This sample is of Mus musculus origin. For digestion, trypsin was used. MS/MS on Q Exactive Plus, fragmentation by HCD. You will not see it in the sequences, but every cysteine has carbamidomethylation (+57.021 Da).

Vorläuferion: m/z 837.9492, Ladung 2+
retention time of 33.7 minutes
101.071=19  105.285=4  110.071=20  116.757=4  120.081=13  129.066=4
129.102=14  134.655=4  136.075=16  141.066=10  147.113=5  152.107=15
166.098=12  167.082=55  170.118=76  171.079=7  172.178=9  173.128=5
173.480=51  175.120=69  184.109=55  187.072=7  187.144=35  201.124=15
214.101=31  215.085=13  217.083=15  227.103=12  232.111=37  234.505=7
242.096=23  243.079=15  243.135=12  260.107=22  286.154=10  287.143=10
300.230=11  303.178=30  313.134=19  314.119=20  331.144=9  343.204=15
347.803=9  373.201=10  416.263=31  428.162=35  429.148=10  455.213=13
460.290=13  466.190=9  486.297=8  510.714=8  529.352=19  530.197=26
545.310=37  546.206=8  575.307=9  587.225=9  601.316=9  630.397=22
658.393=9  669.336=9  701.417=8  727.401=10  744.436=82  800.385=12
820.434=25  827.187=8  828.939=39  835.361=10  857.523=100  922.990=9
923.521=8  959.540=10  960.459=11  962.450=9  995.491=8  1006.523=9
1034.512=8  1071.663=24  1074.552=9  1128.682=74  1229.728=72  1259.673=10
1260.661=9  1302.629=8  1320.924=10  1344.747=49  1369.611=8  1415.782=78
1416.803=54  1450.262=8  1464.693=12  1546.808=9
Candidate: QMADTGK[hydroxyisobutyryl]LNTLLQR
Confidence in the match: 0.90
Formula: C70H123N21O24S
Precursor error: +4.1 ppm
Explained intensity: 51%
Backbone bonds with an ion: 13 of 13
Protein match: Heterogeneous nuclear ribonucleoprotein U (Hnrnpu, Q8VEK3)
Stretches of unproven order: none
Assignments: 857.523 = y7+, 744.436 = y6+, 1415.782 = y12+, 1128.682 = y9+, 1229.728 = y10+, 175.120 = y1+, 1344.747 = y11+, 828.939 = prec-H2O++, 232.111 = a2+, 428.162 = b4-H2O+, 416.263 = y3+, 303.178 = y2+, 530.197 = b5-NH3+, 1071.663 = y8+, 242.096 = b2-H2O+, 630.397 = y5+, 260.107 = b2+, 314.119 = b3-NH3+, 313.134 = b3-H2O+, 101.071 = a1+, 529.352 = y4+, 217.083 = DT internal, 243.079 = b2-NH3+, 727.401 = y6-NH3+, 429.148 = b4-NH3+, 286.154 = y2-NH3+, 1546.808 = y13+, 331.144 = b3+, 486.297 = TGK[hydroxyisobutyryl]L internal, 187.072 = AD internal